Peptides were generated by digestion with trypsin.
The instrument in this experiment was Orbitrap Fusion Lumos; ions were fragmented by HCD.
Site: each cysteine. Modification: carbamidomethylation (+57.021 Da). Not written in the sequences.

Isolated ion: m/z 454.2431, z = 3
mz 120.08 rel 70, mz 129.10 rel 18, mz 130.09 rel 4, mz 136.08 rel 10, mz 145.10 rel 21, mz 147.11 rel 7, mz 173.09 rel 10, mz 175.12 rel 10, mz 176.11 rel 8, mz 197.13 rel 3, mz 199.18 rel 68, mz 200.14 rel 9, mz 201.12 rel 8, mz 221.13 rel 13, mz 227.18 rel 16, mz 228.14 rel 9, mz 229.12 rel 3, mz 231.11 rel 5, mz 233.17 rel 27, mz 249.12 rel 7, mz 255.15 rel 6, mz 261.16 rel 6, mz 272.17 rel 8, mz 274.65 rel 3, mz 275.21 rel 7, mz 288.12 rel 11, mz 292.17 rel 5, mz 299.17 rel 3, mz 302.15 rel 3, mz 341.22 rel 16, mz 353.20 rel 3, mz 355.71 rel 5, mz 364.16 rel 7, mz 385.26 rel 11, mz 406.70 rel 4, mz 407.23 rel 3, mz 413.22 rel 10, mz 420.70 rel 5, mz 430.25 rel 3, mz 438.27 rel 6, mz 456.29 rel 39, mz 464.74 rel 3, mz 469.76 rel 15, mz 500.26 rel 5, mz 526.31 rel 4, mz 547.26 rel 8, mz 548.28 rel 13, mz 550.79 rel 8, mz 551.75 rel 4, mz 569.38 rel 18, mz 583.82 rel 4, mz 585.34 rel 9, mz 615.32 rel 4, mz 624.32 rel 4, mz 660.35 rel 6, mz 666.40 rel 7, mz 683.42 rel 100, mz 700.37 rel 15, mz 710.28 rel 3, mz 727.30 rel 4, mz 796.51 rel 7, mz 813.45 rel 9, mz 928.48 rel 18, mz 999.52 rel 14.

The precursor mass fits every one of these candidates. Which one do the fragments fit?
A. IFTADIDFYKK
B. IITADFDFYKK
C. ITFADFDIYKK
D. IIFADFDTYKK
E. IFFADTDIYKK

Select A (IFTADIDFYKK).

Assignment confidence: firm
Peak annotations: y1 147.11, y2 275.21, y3 438.27, y4 585.34, y5 700.37, y6 813.45, y6 2+ 407.23, y7 928.48, y7 2+ 464.74, y8 999.52, y8 2+ 500.26, y9 2+ 550.79, y10 2+ 624.32, b2 261.16, y1-H2O 129.10, y1-NH3 130.09, y10-H2O 2+ 615.32, a2 233.17, internal TAD 288.12, immonium F 120.08, immonium Y 136.08